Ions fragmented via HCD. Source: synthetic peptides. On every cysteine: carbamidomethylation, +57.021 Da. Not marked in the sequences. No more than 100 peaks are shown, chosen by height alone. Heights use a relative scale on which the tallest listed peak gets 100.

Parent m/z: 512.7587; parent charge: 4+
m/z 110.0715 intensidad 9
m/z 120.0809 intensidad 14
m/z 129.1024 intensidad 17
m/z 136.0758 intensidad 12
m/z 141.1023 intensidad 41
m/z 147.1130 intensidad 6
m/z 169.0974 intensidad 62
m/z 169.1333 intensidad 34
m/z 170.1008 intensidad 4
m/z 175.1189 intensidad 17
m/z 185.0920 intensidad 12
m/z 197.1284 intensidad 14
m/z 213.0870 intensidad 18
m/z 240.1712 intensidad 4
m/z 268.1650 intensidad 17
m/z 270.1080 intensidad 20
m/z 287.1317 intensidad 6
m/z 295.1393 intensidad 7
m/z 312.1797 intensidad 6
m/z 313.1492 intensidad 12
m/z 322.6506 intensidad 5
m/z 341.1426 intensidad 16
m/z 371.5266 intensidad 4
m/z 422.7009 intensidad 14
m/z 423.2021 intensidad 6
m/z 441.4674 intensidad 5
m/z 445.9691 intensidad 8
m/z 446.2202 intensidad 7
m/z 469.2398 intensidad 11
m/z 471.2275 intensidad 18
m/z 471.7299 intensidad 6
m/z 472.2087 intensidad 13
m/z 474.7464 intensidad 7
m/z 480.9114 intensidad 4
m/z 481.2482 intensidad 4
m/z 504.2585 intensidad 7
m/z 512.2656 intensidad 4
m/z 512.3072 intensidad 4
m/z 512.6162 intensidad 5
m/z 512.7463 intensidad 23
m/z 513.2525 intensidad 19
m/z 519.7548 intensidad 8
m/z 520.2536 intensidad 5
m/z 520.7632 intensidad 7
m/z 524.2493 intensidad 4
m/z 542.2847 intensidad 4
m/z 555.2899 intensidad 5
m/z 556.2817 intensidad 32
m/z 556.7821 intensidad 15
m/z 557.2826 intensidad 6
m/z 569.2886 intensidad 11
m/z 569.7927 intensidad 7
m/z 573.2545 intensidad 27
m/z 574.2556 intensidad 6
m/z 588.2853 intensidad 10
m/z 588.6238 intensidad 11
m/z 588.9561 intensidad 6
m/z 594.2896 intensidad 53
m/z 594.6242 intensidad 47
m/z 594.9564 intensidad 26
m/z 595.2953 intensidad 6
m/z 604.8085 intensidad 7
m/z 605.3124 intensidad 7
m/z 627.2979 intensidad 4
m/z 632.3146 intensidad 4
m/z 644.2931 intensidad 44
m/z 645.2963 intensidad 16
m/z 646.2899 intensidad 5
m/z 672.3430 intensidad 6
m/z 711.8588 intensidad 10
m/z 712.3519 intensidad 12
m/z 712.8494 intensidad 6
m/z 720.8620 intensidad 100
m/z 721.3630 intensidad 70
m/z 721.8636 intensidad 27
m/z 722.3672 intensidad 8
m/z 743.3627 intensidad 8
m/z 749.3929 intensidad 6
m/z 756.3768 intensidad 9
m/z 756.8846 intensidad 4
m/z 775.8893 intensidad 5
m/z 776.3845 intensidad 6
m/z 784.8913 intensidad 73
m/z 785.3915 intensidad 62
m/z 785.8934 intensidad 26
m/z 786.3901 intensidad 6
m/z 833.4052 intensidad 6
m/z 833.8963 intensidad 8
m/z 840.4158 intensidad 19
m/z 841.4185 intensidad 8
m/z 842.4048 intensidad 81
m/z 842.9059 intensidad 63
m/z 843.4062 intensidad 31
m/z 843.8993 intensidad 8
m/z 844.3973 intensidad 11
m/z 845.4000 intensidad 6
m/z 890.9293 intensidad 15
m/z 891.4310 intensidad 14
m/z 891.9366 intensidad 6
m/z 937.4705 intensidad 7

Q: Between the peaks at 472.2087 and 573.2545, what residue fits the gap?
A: For a gap of 101.0458, the match is threonine (T), with residue mass 101.0477.

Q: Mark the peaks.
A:
175.1189,y1
312.1797,y2
472.2087,y3
573.2545,y4
287.1317,y4(2+)
644.2931,y5
322.6506,y5(2+)
743.3627,y6
840.4158,y7
937.4705,y8
469.2398,y8(2+)
672.3430,y11(2+)
720.8620,y12(2+)
480.9114,y12(3+)
756.3768,y13(2+)
784.8913,y14(2+)
842.4048,y15(2+)
890.9293,y16(2+)
594.2896,y16(3+)
445.9691,y16(4+)
169.0974,b2
268.1650,b3
474.7464,b10(2+)
556.2817,b11(2+)
604.8085,b12(2+)
711.8588,y12-18(2+)
712.3519,y12-17(2+)
775.8893,y14-18(2+)
776.3845,y14-17(2+)
833.4052,y15-18(2+)
833.8963,y15-17(2+)
141.1023,a2
240.1712,a3
169.1333,int(PV-28)
185.0920,int(PS)
197.1284,int(PV)
213.0870,int(PD)
270.1080,int(PDG)
313.1492,int(GAPS)
504.2585,int(PSRY)
110.0715,imm. H
136.0758,imm. Y
170.1008,b2+i
446.2202,y16(4+)+i
481.2482,y12(3+)+i
556.7821,b11(2+)+i
557.2826,b11(2+)+2i
574.2556,y4+i
594.6242,y16(3+)+i
594.9564,y16(3+)+2i
595.2953,y16(3+)+3i
605.3124,b12(2+)+i
645.2963,y5+i
712.8494,y12-17(2+)+i
721.3630,y12(2+)+i
721.8636,y12(2+)+2i
722.3672,y12(2+)+3i
756.8846,y13(2+)+i
785.3915,y14(2+)+i
785.8934,y14(2+)+2i
786.3901,y14(2+)+3i
841.4185,y7+i
842.9059,y15(2+)+i
843.4062,y15(2+)+2i
891.4310,y16(2+)+i
891.9366,y16(2+)+2i

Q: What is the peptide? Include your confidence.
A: APVPDGAPSRYPPVATCHR
Certainty: 0.99